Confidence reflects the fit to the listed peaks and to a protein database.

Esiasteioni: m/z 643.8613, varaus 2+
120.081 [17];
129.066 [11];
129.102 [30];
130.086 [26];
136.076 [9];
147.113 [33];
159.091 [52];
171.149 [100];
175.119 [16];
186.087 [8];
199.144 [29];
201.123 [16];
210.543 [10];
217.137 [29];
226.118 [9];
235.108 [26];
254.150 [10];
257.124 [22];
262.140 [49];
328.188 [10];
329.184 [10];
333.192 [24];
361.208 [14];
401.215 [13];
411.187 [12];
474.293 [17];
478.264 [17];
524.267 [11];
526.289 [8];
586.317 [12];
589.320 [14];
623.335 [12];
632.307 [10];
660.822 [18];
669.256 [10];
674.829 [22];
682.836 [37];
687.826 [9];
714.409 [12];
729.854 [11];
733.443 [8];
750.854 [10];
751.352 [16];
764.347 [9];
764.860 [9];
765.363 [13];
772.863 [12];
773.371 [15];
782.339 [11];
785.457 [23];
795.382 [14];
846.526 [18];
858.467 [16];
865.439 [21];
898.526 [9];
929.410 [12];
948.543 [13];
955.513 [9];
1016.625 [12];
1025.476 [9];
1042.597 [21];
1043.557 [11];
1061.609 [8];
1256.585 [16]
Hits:
  MLGSLASIIPER [very likely, 90%]
Modifications: none
Calculated monoisotopic mass: 1285.7064 Da
Matched intensity: 11%
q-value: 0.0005
Observed mass: 1285.708 Da
Stretches of unproven order: M1-L2, G3-S4, S7-I9, P10-E11
Interpreted peaks: 175.12 y1, 401.22 y3, 714.41 y6, 785.46 y7, 898.53 y8, 1042.60 y10, 217.14 a2

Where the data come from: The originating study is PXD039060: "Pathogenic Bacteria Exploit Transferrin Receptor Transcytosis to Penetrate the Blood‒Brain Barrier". Derived from Homo sapiens. Sample details: strain: HBMEC (human brain microvascular endothelial cells). Enzyme used for proteolysis: trypsin. Instrument and fragmentation method: Q Exactive HF, HCD.